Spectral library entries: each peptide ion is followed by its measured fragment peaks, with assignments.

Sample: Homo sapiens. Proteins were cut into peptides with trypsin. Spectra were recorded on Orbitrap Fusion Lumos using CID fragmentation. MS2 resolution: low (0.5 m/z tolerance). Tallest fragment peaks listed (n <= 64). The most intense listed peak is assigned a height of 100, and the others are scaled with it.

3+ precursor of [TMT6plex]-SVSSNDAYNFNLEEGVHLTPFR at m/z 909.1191
<pre>
419.25 21 "y3";
448.97 8;
505.46 11;
520.36 22 "y4";
528.26 7 "y9 2+";
556.11 7;
558.39 12 "y14 3+";
570.10 51;
589.40 7;
619.70 53;
633.42 13 "y5";
648.09 18;
649.21 8;
657.89 21 "b10 2+";
661.15 12;
670.13 100;
672.28 15;
694.13 42;
704.39 7 "b5";
706.48 8;
744.17 12;
744.85 8;
770.50 31 "y6";
771.49 22;
818.42 10;
819.50 19 "b6";
829.28 8;
829.91 9;
837.35 7 "y14 2+";
845.54 14;
849.52 8;
887.40 11;
890.48 16 "b7";
891.12 11;
891.87 10;
894.54 7;
897.42 19;
926.57 13 "y8";
953.94 12 "y16 2+";
1002.53 7 "y17-H2O 2+";
1027.66 11;
1028.48 7;
1047.10 32 "b17 2+";
1053.63 20 "b8";
1055.70 19 "y9";
1084.54 13;
1103.57 35 "b18 2+";
1145.25 15 "b19-H2O 2+";
1154.16 48 "b19 2+";
1167.60 16 "b9";
1184.71 22 "y10";
1237.89 10;
1238.94 7;
1276.25 17 "b21 2+";
1285.61 9;
1290.72 7;
1297.77 12 "y11";
1314.61 13 "b10";
1338.94 19;
1339.91 17;
1386.67 50;
1387.69 43;
1411.81 13 "y12";
1956.03 7 "b16"
</pre>
Confidence in the match: 99%

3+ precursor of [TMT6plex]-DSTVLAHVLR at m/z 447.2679
<pre>
175.14 6 "y1";
209.10 5;
229.24 2;
230.18 2;
235.12 2;
237.15 2;
257.88 2;
262.68 52 "y4 2+";
288.23 19 "y2";
298.25 28 "y5 2+";
307.66 6;
316.68 2;
343.03 9;
345.21 2 "b1";
354.82 31 "y6 2+";
367.24 3;
373.24 14 "b5 2+";
375.67 2;
376.27 3;
387.30 51 "y3";
388.30 4 "y3 13C";
394.81 3;
404.39 4;
408.83 4 "b6 2+";
414.08 4;
423.44 5;
426.40 3;
427.52 4;
429.17 3;
430.01 3;
431.13 58;
432.44 7;
433.29 2;
438.43 6;
441.40 10 "precursor-H2O 3+";
463.34 8;
477.31 29 "b7 2+";
489.32 2;
498.38 2 "y9 2+";
515.29 11 "b3-H2O";
524.34 84 "y4";
525.33 7 "y4 13C";
526.92 17 "b8 2+";
533.34 32 "b3";
534.33 3 "b3 13C";
578.33 2;
583.44 8 "b9 2+";
588.38 2;
591.76 3;
592.90 4;
595.42 71 "y5";
596.44 7 "y5 13C";
604.36 2;
614.39 4 "b4-H2O";
632.45 100 "b4";
633.42 9 "b4 13C";
664.40 2;
665.46 4;
708.50 25 "y6";
709.43 3 "y6 13C";
745.47 32 "b5";
746.41 3 "b5 13C";
816.52 32 "b6";
817.53 3 "b6 13C"
</pre>
Confidence in the match: 99%

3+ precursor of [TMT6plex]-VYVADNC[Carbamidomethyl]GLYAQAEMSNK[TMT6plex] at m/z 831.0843
<pre>
329.27 8 "b1";
363.15 7;
376.33 21 "y1";
473.31 19 "y2-NH3";
490.34 56 "y2";
491.30 19 "y2 13C";
509.70 20;
526.50 9 "b7 2+";
554.71 16;
555.42 14;
559.49 9;
560.38 13 "y3-NH3";
561.29 7;
577.38 73 "y3";
578.36 15 "y3 13C";
591.39 13 "b3";
611.58 65 "b9 2+";
636.07 11 "y9 2+";
662.38 10 "b4";
684.50 11;
691.42 10 "y4-NH3";
693.13 100 "b10 2+";
708.47 45 "y4";
709.40 12 "y4 13C";
728.69 59 "b11 2+";
777.43 8 "b5";
792.78 20;
799.49 7;
812.59 7;
813.55 15;
819.45 34;
820.43 11;
837.47 19 "y5";
838.51 14 "y5 13C";
884.11 12;
891.52 16 "b6";
892.42 31 "b14 2+";
893.10 71;
908.52 29 "y6";
909.51 19 "y6 13C";
958.30 39 "b15 2+";
992.80 10;
993.45 7;
1001.44 10 "b16 2+";
1002.05 44;
1036.54 19 "y7";
1037.62 11 "y7 13C";
1050.05 7;
1051.41 10 "b7";
1052.59 10;
1059.08 10;
1107.62 19 "y8";
1108.59 25 "b8";
1109.57 17 "b8 13C";
1221.65 50 "b9";
1222.60 45 "b9 13C";
1223.52 8;
1270.68 7 "y9";
1384.71 20 "b10";
1385.69 38;
1455.74 20 "b11";
1456.71 31;
1583.80 10 "b12";
1584.86 13
</pre>
Confidence in the match: 99%

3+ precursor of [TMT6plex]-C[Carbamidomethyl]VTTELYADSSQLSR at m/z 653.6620
<pre>
262.21 20 "y2";
375.28 17 "y3";
376.26 9;
401.86 7;
410.91 6;
416.30 4;
432.34 5 "y8 2+";
467.54 32 "b6 2+";
489.34 5 "b2";
503.35 11 "y4";
504.50 6;
513.71 6 "y9 2+";
514.31 10;
539.56 5;
549.13 73 "b7 2+";
584.73 52 "b8 2+";
590.29 20 "y5 or b3";
591.39 9;
598.98 6;
600.48 8;
622.06 8;
624.32 5;
630.20 6;
632.03 4;
632.76 6;
636.17 12;
638.29 8;
639.00 8;
642.21 28 "b9 2+";
644.12 4;
645.04 17;
677.45 13 "y6";
678.45 5 "y6 13C";
685.71 36 "y12 2+ or b10 2+";
720.33 22;
729.16 9 "b11 2+";
764.53 6;
772.49 5;
774.47 4 "y7-H2O";
775.47 5;
784.45 6;
792.52 30 "y7";
793.50 28;
820.50 18 "b5";
821.50 11 "b5 13C";
845.48 5 "y8-H2O";
846.45 4;
849.40 10 "b13 2+";
850.03 100;
863.47 20 "y8";
864.49 16;
884.41 4;
885.61 5;
891.51 7;
892.84 5;
893.55 45;
933.56 27 "b6";
934.56 27;
1026.59 5 "y9";
1027.54 7;
1096.67 5 "b7";
1097.59 5 "b7 13C";
1149.67 5 "b8-H2O";
1151.61 5
</pre>
Confidence in the match: 99%

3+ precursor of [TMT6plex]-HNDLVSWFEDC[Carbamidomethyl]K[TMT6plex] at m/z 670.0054
<pre>
277.16 5;
298.87 9 "b3 2+";
341.33 4;
355.33 14 "b4 2+";
376.34 27 "y1";
377.33 6 "y1 13C";
390.89 8 "y4 2+";
405.05 21 "b5 2+";
439.48 25 "b6-H2O 2+";
448.49 15 "b6 2+";
455.48 5;
464.48 28 "y5 2+";
510.58 6;
518.61 14;
527.66 21;
532.58 100 "b7-H2O 2+";
533.32 4;
536.38 37 "y2";
537.38 11 "y2 13C";
541.59 27 "b7 2+";
548.65 4;
550.43 5;
556.52 5;
557.31 15 "y6 2+";
557.92 12;
578.38 12 "b3-H2O";
592.22 6;
596.41 8 "b3";
601.23 49 "y7 2+";
606.20 24;
613.91 25;
615.17 46 "b8 2+";
634.13 10;
650.53 5 "y8 2+";
651.40 57 "y3";
652.40 29 "y3 13C";
658.50 10;
661.60 4;
679.76 8 "b9 2+";
709.46 11 "b4";
710.46 5 "b4 13C";
736.83 11 "b10 2+";
737.48 52;
745.81 5;
762.39 6 "y4-H2O";
780.44 64 "y4";
781.44 37 "y4 13C";
782.40 4;
803.31 7;
808.50 42 "b5";
809.51 25 "b5 13C";
816.87 4 "b11 2+";
817.53 30;
877.54 13 "b6-H2O";
878.53 12;
895.52 21 "b6";
896.49 18;
927.53 34 "y5";
928.52 27;
1081.59 10 "b7";
1082.55 15;
1200.58 5 "y7";
1201.62 8;
1229.68 6
</pre>
Confidence in the match: 99%